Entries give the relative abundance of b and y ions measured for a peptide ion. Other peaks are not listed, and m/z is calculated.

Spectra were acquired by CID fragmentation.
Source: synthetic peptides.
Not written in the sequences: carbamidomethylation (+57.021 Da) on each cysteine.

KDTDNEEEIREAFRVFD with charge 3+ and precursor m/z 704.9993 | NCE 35
pico 244.129 intens. 2 = b2
pico 442.219 intens. 1 = y7^2
pico 460.204 intens. 5 = b4
pico 520.270 intens. 3 = y8^2
pico 574.247 intens. 2 = b5
pico 576.812 intens. 30 = y9^2
pico 615.784 intens. 1 = b10^2
pico 641.333 intens. 9 = y10^2
pico 683.351 intens. 3 = y5
pico 754.388 intens. 3 = y6
pico 770.376 intens. 7 = y12^2
pico 827.397 intens. 48 = y13^2
pico 832.332 intens. 2 = b7
pico 867.408 intens. 2 = b14^2
pico 883.431 intens. 3 = y7
pico 884.910 intens. 15 = y14^2
pico 935.434 intens. 57 = y15^2
pico 961.375 intens. 8 = b8
pico 992.948 intens. 100 = y16^2

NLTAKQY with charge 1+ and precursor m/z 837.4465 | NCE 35
pico 310.140 intens. 2 = y2
pico 329.182 intens. 7 = b3
pico 400.219 intens. 12 = b4
pico 438.235 intens. 14 = y3
pico 509.272 intens. 11 = y4
pico 528.314 intens. 12 = b5
pico 610.320 intens. 21 = y5
pico 656.373 intens. 100 = b6
pico 723.404 intens. 2 = y6

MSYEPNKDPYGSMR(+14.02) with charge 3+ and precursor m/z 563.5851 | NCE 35
pico 189.135 intens. 2 = y1
pico 219.080 intens. 6 = b2
pico 320.175 intens. 2 = y2
pico 362.676 intens. 47 = y6^2
pico 382.143 intens. 4 = b3
pico 407.207 intens. 5 = y3
pico 420.189 intens. 6 = y7^2
pico 425.692 intens. 2 = b7^2
pico 464.229 intens. 44 = y4
pico 483.205 intens. 31 = b8^2
pico 484.237 intens. 7 = y8^2
pico 511.186 intens. 21 = b4
pico 531.732 intens. 15 = b9^2
pico 541.258 intens. 7 = y9^2
pico 589.785 intens. 100 = y10^2
pico 608.238 intens. 2 = b5
pico 613.263 intens. 14 = b10^2
pico 627.292 intens. 15 = y5
pico 641.774 intens. 5 = b11^2
pico 654.306 intens. 14 = y11^2
pico 685.290 intens. 3 = b12^2
pico 722.281 intens. 2 = b6
pico 724.345 intens. 23 = y6
pico 735.838 intens. 65 = y12^2
pico 750.810 intens. 2 = b13^2
pico 779.354 intens. 52 = y13^2
pico 839.372 intens. 4 = y7
pico 850.376 intens. 2 = b7
pico 965.403 intens. 23 = b8
pico 967.467 intens. 1 = y8
pico 1062.456 intens. 3 = b9

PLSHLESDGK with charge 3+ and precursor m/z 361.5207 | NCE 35
pico 147.113 intens. 1 = y1
pico 204.134 intens. 33 = y2
pico 211.144 intens. 2 = b2
pico 218.121 intens. 3 = b4^2
pico 274.663 intens. 3 = b5^2
pico 319.161 intens. 1 = y3
pico 324.664 intens. 11 = y6^2
pico 339.184 intens. 16 = b6^2
pico 382.701 intens. 3 = b7^2
pico 393.193 intens. 3 = y7^2
pico 406.193 intens. 6 = y4
pico 435.235 intens. 10 = b4
pico 436.709 intens. 16 = y8^2
pico 440.214 intens. 100 = b8^2
pico 468.725 intens. 4 = b9^2
pico 493.251 intens. 12 = y9^2
pico 535.236 intens. 8 = y5
pico 548.319 intens. 2 = b5
pico 648.320 intens. 3 = y6

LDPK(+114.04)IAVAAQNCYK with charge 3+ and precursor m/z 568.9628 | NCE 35
pico 229.118 intens. 22 = b2
pico 310.176 intens. 4 = y2
pico 341.200 intens. 1 = b5^2
pico 356.658 intens. 7 = y5^2
pico 376.719 intens. 5 = b6^2
pico 392.176 intens. 13 = y6^2
pico 426.253 intens. 29 = b7^2
pico 427.695 intens. 27 = y7^2
pico 461.771 intens. 58 = b8^2
pico 470.207 intens. 7 = y3
pico 477.229 intens. 18 = y8^2
pico 497.290 intens. 38 = b9^2
pico 512.748 intens. 5 = y9^2
pico 561.319 intens. 11 = b10^2
pico 584.250 intens. 35 = y4
pico 618.341 intens. 8 = b11^2
pico 681.393 intens. 5 = b5
pico 690.359 intens. 2 = y11^2
pico 698.356 intens. 8 = b12^2
pico 712.308 intens. 50 = y5
pico 738.885 intens. 100 = y12^2
pico 752.430 intens. 16 = b6
pico 779.888 intens. 21 = b13^2
pico 783.345 intens. 41 = y6
pico 796.398 intens. 6 = y13^2
pico 851.499 intens. 14 = b7
pico 854.383 intens. 20 = y7
pico 922.536 intens. 6 = b8
pico 953.451 intens. 3 = y8
pico 993.573 intens. 1 = b9

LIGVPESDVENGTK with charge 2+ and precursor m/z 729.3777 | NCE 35
pico 227.175 intens. 4 = b2
pico 284.197 intens. 8 = b3
pico 383.265 intens. 16 = b4
pico 538.249 intens. 12 = y10^2
pico 587.783 intens. 1 = y11^2
pico 616.294 intens. 2 = y12^2
pico 647.336 intens. 1 = y6
pico 672.836 intens. 1 = y13^2
pico 849.395 intens. 2 = y8
pico 978.437 intens. 1 = y9
pico 1075.490 intens. 100 = y10
pico 1231.580 intens. 8 = y12

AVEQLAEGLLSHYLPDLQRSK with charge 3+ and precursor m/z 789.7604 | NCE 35
pico 300.155 intens. 2 = b3
pico 316.198 intens. 2 = y5^2
pico 390.246 intens. 1 = y3
pico 422.238 intens. 11 = y7^2
pico 428.214 intens. 3 = b4
pico 478.780 intens. 3 = y8^2
pico 518.305 intens. 2 = y4
pico 541.298 intens. 7 = b5
pico 560.311 intens. 3 = y9^2
pico 612.335 intens. 4 = b6
pico 624.833 intens. 5 = b12^2
pico 628.841 intens. 3 = y10^2
pico 631.389 intens. 6 = y5
pico 672.357 intens. 12 = y11^2
pico 706.364 intens. 3 = b13^2
pico 728.899 intens. 13 = y12^2
pico 741.378 intens. 6 = b7
pico 746.416 intens. 2 = y6
pico 762.906 intens. 5 = b14^2
pico 813.952 intens. 39 = y14^2
pico 843.468 intens. 29 = y7
pico 878.473 intens. 34 = y15^2
pico 911.483 intens. 4 = b9
pico 913.992 intens. 100 = y16^2
pico 956.552 intens. 3 = y8
pico 970.534 intens. 40 = y17^2
pico 1024.567 intens. 3 = b10
pico 1034.563 intens. 27 = y18^2
pico 1067.568 intens. 1 = b19^2
pico 1099.084 intens. 46 = y19^2
pico 1111.599 intens. 2 = b11
pico 1119.616 intens. 2 = y9
pico 1248.658 intens. 3 = b12
pico 1411.722 intens. 3 = b13
pico 1524.806 intens. 2 = b14

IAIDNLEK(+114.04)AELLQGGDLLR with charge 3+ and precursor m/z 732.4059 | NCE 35
pico 287.171 intens. 2 = y5^2
pico 288.203 intens. 7 = y2
pico 298.213 intens. 5 = b3
pico 315.682 intens. 3 = y6^2
pico 379.711 intens. 7 = y7^2
pico 401.287 intens. 8 = y3
pico 413.239 intens. 8 = b4
pico 436.253 intens. 5 = y8^2
pico 492.795 intens. 2 = y9^2
pico 506.277 intens. 9 = b8^2
pico 516.314 intens. 11 = y4
pico 527.282 intens. 8 = b5
pico 557.317 intens. 9 = y10^2
pico 573.336 intens. 28 = y5
pico 592.835 intens. 11 = y11^2
pico 606.317 intens. 16 = b10^2
pico 630.357 intens. 84 = y6
pico 640.366 intens. 24 = b6
pico 662.859 intens. 30 = b11^2
pico 713.904 intens. 100 = y12^2
pico 719.401 intens. 25 = b12^2
pico 758.416 intens. 41 = y7
pico 769.409 intens. 19 = b7
pico 778.426 intens. 16 = y13^2
pico 783.430 intens. 72 = b13^2
pico 811.941 intens. 24 = b14^2
pico 834.968 intens. 13 = y14^2
pico 840.452 intens. 21 = b15^2
pico 871.500 intens. 21 = y8
pico 891.989 intens. 42 = y15^2
pico 897.965 intens. 9 = b16^2
pico 949.503 intens. 18 = y16^2
pico 954.507 intens. 10 = b17^2
pico 984.584 intens. 18 = y9
pico 1006.045 intens. 27 = y17^2
pico 1011.049 intens. 13 = b18^2
pico 1011.547 intens. 32 = b8
pico 1041.563 intens. 12 = y18^2
pico 1082.584 intens. 6 = b9
pico 1113.626 intens. 2 = y10
pico 1184.663 intens. 2 = y11
pico 1211.627 intens. 7 = b10
pico 1324.711 intens. 5 = b11
pico 1437.795 intens. 3 = b12

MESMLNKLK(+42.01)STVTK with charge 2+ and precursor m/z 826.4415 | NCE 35
pico 248.160 intens. 6 = y2
pico 261.090 intens. 5 = b2
pico 347.229 intens. 4 = y3
pico 348.122 intens. 10 = b3
pico 448.277 intens. 7 = y4
pico 479.163 intens. 3 = b4
pico 530.822 intens. 4 = y9^2
pico 535.309 intens. 32 = y5
pico 559.291 intens. 4 = b9^2
pico 587.364 intens. 5 = y10^2
pico 592.247 intens. 5 = b5
pico 602.807 intens. 1 = b10^2
pico 653.331 intens. 13 = b11^2
pico 696.400 intens. 100 = y12^2
pico 702.865 intens. 3 = b12^2
pico 705.414 intens. 37 = y6
pico 706.290 intens. 11 = b6
pico 753.389 intens. 6 = b13^2
pico 760.921 intens. 11 = y13^2
pico 818.498 intens. 49 = y7
pico 834.385 intens. 4 = b7
pico 946.593 intens. 30 = y8
pico 947.469 intens. 25 = b8
pico 1060.636 intens. 56 = y9
pico 1117.574 intens. 34 = b9
pico 1173.720 intens. 27 = y10
pico 1204.606 intens. 7 = b10
pico 1304.761 intens. 4 = y11
pico 1305.654 intens. 6 = b11
pico 1391.793 intens. 10 = y12
pico 1404.723 intens. 16 = b12
pico 1505.770 intens. 7 = b13
pico 1520.835 intens. 1 = y13

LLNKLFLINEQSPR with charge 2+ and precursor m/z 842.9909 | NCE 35
pico 272.172 intens. 5 = y2
pico 341.218 intens. 2 = b3
pico 359.204 intens. 10 = y3
pico 469.313 intens. 24 = b4
pico 487.262 intens. 13 = y4
pico 582.397 intens. 21 = b5
pico 608.838 intens. 1 = y10^2
pico 616.305 intens. 41 = y5
pico 663.893 intens. 2 = b11^2
pico 672.885 intens. 9 = y11^2
pico 707.409 intens. 5 = b12^2
pico 729.466 intens. 32 = b6
pico 730.348 intens. 100 = y6
pico 755.935 intens. 3 = b13^2
pico 786.449 intens. 11 = y13^2
pico 955.634 intens. 28 = b8
pico 956.516 intens. 41 = y8
pico 1069.677 intens. 7 = b9
pico 1103.584 intens. 45 = y9
pico 1198.719 intens. 7 = b10
pico 1216.668 intens. 37 = y10
pico 1326.778 intens. 10 = b11
pico 1413.810 intens. 7 = b12
pico 1458.806 intens. 1 = y12

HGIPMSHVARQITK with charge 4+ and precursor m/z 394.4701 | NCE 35
pico 147.113 intens. 6 = y1
pico 195.088 intens. 7 = b2
pico 203.116 intens. 4 = b4^2
pico 248.160 intens. 3 = y2
pico 308.172 intens. 24 = b3
pico 312.152 intens. 4 = b6^2
pico 318.194 intens. 31 = y8^3
pico 323.206 intens. 2 = y5^2
pico 347.205 intens. 19 = y9^3
pico 358.724 intens. 22 = y6^2
pico 361.245 intens. 1 = y3
pico 362.859 intens. 6 = b10^3
pico 380.682 intens. 18 = b7^2
pico 405.224 intens. 25 = b4
pico 408.259 intens. 46 = y7^2
pico 423.236 intens. 39 = y11^3
pico 430.216 intens. 8 = b8^2
pico 443.240 intens. 23 = b12^3
pico 460.931 intens. 5 = y12^3
pico 465.734 intens. 2 = b9^2
pico 476.788 intens. 100 = y8^2
pico 479.938 intens. 2 = y13^3
pico 489.303 intens. 2 = y4
pico 520.304 intens. 47 = y9^2
pico 536.265 intens. 15 = b5
pico 543.785 intens. 3 = b10^2
pico 585.824 intens. 11 = y10^2
pico 607.814 intens. 5 = b11^2
pico 623.297 intens. 8 = b6
pico 634.351 intens. 24 = y11^2
pico 664.356 intens. 5 = b12^2
pico 716.441 intens. 4 = y6
pico 760.356 intens. 1 = b7
pico 815.510 intens. 2 = y7

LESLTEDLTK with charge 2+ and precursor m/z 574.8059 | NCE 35
pico 243.134 intens. 30 = b2
pico 248.160 intens. 2 = y2
pico 330.166 intens. 6 = b3
pico 361.245 intens. 2 = y3
pico 443.250 intens. 5 = b4
pico 453.743 intens. 2 = y8^2
pico 476.271 intens. 5 = y4
pico 518.264 intens. 2 = y9^2
pico 544.298 intens. 3 = b5
pico 605.314 intens. 11 = y5
pico 673.340 intens. 2 = b6
pico 706.362 intens. 32 = y6
pico 788.367 intens. 2 = b7
pico 819.446 intens. 10 = y7
pico 901.451 intens. 2 = b8
pico 906.478 intens. 100 = y8
pico 1002.499 intens. 2 = b9
pico 1035.520 intens. 3 = y9